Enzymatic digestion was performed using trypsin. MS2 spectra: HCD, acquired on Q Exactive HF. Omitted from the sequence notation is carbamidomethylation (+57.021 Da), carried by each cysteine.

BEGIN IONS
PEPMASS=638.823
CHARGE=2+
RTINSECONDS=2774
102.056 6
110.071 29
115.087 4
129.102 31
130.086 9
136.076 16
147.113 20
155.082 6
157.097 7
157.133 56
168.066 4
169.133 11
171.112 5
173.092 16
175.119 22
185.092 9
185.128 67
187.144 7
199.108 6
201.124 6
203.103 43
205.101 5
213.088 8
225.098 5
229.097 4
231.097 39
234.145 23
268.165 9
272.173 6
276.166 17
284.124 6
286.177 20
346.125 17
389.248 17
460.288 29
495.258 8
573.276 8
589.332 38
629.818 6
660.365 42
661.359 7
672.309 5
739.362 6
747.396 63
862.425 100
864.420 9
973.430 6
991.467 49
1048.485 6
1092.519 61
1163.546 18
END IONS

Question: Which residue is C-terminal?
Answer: R, that is, arginine.

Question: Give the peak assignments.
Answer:
175.119 y(1)+
276.166 y(2)+
389.248 y(3)+
460.288 y(4)+
589.332 y(5)+
660.365 y(6)+
747.396 y(7)+
862.425 y(8)+
991.467 y(9)+
1092.519 y(10)+
1163.546 y(11)+
185.128 b(2)+
286.177 b(3)+
573.276 y(11)-H2O++
268.165 b(3)-H2O+
157.133 a(2)+
629.818 precursor-H2O++
155.082 internal-AT-H2O
173.092 internal-AT
203.103 internal-TE-CO
213.088 internal-TE-H2O
231.097 internal-TE
346.125 internal-TED
102.056 Imm-E

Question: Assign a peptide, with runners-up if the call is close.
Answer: LATEDSAEAITR
Confidence: 99%

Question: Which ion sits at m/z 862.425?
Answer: The ion y(8)+ gives the peak at m/z 862.425; it corresponds to the last 8 residues (DSAEAITR), charge 1+.

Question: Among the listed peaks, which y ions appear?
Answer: y1, y2, y3, y4, y5, y6, y7, y8, y9, y10 and y11.